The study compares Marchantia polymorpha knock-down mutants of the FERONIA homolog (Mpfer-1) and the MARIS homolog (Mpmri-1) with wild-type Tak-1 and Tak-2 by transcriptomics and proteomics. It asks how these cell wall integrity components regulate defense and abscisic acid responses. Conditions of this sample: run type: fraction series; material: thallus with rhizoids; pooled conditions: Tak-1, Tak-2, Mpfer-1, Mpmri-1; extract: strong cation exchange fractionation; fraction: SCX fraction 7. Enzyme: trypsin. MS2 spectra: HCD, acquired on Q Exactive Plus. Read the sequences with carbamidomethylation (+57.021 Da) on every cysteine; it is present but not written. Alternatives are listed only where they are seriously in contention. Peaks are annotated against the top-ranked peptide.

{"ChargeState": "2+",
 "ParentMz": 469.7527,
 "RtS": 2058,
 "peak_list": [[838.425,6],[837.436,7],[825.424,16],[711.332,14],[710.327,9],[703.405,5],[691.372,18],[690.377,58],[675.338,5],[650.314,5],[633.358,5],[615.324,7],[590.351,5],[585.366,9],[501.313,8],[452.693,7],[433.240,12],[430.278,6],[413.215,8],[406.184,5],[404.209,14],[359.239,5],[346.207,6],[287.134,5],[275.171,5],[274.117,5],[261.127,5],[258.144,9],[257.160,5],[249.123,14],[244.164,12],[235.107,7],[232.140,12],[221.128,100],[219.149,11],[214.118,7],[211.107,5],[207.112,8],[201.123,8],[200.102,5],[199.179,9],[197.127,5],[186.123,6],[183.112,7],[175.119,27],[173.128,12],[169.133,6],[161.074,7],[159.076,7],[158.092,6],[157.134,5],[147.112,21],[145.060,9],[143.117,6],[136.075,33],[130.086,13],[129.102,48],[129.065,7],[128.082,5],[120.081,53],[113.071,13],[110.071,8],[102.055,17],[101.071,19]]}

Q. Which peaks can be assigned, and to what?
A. 147.112 y(1) | 275.171 y(2) | 346.207 y(3) | 433.240 y(4) | 633.358 y(6) | 690.377 y(7) | 249.123 b(2) | 129.102 y(1)-H2O | 130.086 y(1)-NH3 | 257.160 y(2)-H2O | 258.144 y(2)-NH3 | 221.128 a(2) | 287.134 internal SAQ | 101.071 imm Q | 120.081 imm F

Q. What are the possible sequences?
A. TFGSLSAQK (99%)

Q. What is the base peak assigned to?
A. The signal at m/z 221.128 is annotated a(2): the first 2 residues (TF), charge 1+, minus CO.